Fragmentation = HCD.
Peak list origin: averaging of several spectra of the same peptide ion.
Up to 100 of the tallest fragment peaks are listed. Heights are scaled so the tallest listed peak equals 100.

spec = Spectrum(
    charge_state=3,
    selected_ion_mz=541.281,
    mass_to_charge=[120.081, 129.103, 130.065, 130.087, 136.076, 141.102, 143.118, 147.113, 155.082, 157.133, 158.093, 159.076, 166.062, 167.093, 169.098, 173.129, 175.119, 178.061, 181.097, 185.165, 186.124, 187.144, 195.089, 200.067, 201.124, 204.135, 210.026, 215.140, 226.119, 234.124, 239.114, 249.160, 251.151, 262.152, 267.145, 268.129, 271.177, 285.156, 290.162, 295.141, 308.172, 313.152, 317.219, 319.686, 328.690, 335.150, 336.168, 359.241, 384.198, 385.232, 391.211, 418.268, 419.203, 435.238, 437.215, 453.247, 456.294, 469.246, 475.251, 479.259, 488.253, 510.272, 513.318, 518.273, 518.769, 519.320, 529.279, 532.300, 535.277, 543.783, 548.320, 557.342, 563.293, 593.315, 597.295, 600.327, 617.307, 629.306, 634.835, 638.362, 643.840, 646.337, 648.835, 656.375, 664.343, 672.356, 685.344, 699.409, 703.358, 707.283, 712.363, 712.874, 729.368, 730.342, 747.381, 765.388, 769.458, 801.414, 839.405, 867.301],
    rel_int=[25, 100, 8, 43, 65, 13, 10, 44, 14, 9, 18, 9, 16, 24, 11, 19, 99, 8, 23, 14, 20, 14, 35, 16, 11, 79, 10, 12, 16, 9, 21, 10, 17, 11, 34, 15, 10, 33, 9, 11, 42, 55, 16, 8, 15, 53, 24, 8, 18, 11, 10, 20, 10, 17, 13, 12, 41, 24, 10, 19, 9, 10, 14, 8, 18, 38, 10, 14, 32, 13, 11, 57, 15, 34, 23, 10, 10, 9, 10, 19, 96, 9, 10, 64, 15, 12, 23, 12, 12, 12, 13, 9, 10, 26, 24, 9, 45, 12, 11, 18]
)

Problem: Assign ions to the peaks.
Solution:
175.12 y1 +R
359.24 y3 +AI
456.29 y4 +P
557.34 y5 +T
801.41 y7 +ED
479.26 y8++ +R
543.78 y9++ +E
593.32 y10++ +V
643.84 y11++ +T
712.36 y12++ +H
475.25 y12+++
336.17 b3 +[+27.9949]-IGH
437.22 b4 +T
158.09 y1-NH3
271.18 y2-NH3
634.84 y11-H2O++
703.36 y12-H2O++
181.10 b2-H2O
419.20 b4-H2O
518.27 b5-H2O
308.17 a3
535.28 p-H2O+++
712.87 y12++ isotope

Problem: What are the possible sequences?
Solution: [+27.9949]-IGHTVEREDTPAIR - almost certain